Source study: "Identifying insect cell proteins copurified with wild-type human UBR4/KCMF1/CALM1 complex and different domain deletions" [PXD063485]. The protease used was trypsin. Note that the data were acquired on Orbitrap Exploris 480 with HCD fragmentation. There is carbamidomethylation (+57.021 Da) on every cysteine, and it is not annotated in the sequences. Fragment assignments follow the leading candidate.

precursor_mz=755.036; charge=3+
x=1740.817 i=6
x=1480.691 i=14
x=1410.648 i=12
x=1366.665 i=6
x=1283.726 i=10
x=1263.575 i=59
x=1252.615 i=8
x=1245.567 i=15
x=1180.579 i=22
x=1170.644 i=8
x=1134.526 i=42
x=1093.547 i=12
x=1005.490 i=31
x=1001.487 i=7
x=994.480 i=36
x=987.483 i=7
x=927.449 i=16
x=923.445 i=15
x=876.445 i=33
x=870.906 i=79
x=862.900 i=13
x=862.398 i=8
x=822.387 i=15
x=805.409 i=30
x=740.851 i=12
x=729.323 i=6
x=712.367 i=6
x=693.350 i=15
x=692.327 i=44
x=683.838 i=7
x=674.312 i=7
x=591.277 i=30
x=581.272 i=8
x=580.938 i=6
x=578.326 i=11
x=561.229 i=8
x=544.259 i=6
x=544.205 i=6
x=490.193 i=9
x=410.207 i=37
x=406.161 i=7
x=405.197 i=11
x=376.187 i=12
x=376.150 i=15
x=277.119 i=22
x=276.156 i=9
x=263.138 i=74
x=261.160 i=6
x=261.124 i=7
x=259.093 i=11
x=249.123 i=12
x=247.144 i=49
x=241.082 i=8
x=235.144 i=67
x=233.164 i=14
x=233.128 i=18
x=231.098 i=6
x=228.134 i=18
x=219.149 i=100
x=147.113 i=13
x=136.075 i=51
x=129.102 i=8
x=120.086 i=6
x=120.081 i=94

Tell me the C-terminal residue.
Residue: lysine (K).

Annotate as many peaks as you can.
immonium F (120.081) | y1-H2O (129.102) | immonium Y (136.075) | y1 (147.113) | int VF-CO (219.149) | int TE (231.098) | int PY-CO (233.128) | int FL-CO (233.164) | a2 (235.144) | int VF (247.144) | int PY (261.124) | int FL (261.160) | b2 (263.138) | int PYD (376.150) | b3 (410.207) | int PYDN (490.193) | int PYDNA (561.229) | y5 (578.326) | y6 (693.350) | y14 2+ (740.851) | y7 (822.387) | y16-NH3 2+ (862.398) | y16-NH3 2+ iso1 (862.900) | y16 2+ (870.906) | y8 (923.445) | y17 2+ (927.449) | y9 (994.480) | y10 (1093.547) | y11 (1180.579) | y14 (1480.691) | y16 (1740.817)

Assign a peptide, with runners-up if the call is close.
YVFLPYDNASVATEDTSRSK 0.99

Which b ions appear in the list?
b2 and b3.

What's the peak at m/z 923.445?
The ion at m/z 923.445 is y8, corresponding to the last 8 residues (TEDTSRSK), charge 1+.

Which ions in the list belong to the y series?
y1, y5, y6, y7, y8, y9, y10, y11, y14, y16 and y17.